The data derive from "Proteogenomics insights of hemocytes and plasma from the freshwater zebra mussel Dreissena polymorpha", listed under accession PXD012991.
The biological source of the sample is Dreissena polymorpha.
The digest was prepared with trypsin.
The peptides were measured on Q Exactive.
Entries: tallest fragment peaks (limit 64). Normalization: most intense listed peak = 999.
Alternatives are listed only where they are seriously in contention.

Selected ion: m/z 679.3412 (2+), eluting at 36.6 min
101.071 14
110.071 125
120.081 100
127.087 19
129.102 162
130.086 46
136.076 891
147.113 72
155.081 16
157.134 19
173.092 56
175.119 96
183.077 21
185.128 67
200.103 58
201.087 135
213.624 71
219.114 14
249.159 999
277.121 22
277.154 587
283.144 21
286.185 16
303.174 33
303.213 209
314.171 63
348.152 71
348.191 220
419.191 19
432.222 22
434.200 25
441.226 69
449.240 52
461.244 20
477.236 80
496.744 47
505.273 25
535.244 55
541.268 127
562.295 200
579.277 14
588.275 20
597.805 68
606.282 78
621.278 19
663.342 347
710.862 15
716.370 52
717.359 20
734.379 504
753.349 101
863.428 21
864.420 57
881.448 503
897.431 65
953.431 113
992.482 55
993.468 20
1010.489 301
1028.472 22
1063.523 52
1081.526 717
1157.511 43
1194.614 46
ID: YLAEFATGSDRK
Conf.: firm
Mods: none; Chemical formula: C60H92N16O20; Theoretical neutral mass: 1356.6674 Da; Protein match: 14-3-3 protein epsilon (DPMN_015430, A0A9D4NB14); Observed mass: 1356.668 Da; Order not fixed by the main ion series: S9-D10
Annotation:
| m/z | ion |
|---|---|
| 147.113 | y1 |
| 303.213 | y2 |
| 505.273 | y4 |
| 562.295 | y5 |
| 663.342 | y6 |
| 734.379 | y7 |
| 881.448 | y8 |
| 441.226 | y8++ |
| 1010.489 | y9 |
| 1081.526 | y10 |
| 541.268 | y10++ |
| 1194.614 | y11 |
| 597.805 | y11++ |
| 277.154 | b2 |
| 348.191 | b3 |
| 477.236 | b4 |
| 606.282 | b11++ |
| 129.102 | y1-H2O |
| 130.086 | y1-NH3 |
| 286.185 | y2-NH3 |
| 716.370 | y7-H2O |
| 717.359 | y7-NH3 |
| 863.428 | y8-H2O |
| 864.420 | y8-NH3 |
| 432.222 | y8-H2O++ |
| 992.482 | y9-H2O |
| 993.468 | y9-NH3 |
| 496.744 | y9-H2O++ |
| 1063.523 | y10-H2O |
| 249.159 | a2 |
| 449.240 | a4 |
| 155.081 | int. AT-H2O |
| 157.134 | int. LA-CO |
| 173.092 | int. AT |
| 183.077 | int. AE-H2O |
| 185.128 | int. LA |
| 201.087 | int. AE |
| 219.114 | int. FA |
| 314.171 | int. LAE |
| 348.152 | int. AEF |
| 419.191 | int. AEFA |
| 120.081 | immonium F |
| 136.076 | immonium Y |